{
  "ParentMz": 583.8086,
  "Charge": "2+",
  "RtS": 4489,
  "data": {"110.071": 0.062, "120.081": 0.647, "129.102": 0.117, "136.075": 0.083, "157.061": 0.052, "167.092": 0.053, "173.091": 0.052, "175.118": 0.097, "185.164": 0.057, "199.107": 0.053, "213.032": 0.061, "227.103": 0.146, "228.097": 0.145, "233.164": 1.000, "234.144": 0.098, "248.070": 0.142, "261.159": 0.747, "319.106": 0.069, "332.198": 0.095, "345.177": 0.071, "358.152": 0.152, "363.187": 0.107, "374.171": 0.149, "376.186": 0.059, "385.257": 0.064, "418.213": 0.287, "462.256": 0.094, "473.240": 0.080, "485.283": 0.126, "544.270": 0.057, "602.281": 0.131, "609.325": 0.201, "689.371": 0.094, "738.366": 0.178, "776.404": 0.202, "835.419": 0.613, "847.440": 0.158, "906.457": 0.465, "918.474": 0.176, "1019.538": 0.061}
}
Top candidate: FLAPEFVESK 0.99
PTMs: none; Elemental formula: C56H83N11O16; Error: +0.6 ppm; Matched intensity: 74%; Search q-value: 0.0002; Residues the ladder does not order: S9-K10
Peak assignments:
m/z 120.081: immonium F
m/z 129.102: y1-H2O
m/z 199.107: int PE-CO
m/z 227.103: int PE
m/z 233.164: a2
m/z 234.144: y2
m/z 261.159: b2
m/z 332.198: b3
m/z 345.177: y3-H2O
m/z 363.187: y3
m/z 374.171: int PEF
m/z 376.186: int EFV
m/z 418.213: y7²⁺
m/z 462.256: y4
m/z 473.240: int PEFV
m/z 602.281: int PEFVE
m/z 609.325: y5
m/z 738.366: y6
m/z 835.419: y7
m/z 906.457: y8
m/z 1019.538: y9

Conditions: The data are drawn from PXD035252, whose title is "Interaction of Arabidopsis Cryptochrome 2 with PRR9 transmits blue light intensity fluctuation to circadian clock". Source species: Arabidopsis thaliana. The sample: genotype: PRR9:PRR9-GFP transgenic; material: seedlings; treatment: blue light 40 µmol m-2 s-1; time: 5 h blue light from ZT0 (ZT5); medium: MS medium with 3% sucrose; extract: GFP-Trap immunoprecipitation of PRR9-GFP, on-bead trypsin digest. Proteolysis was carried out with trypsin. The measurements used Orbitrap Fusion Lumos as the mass spectrometer and HCD for fragmentation.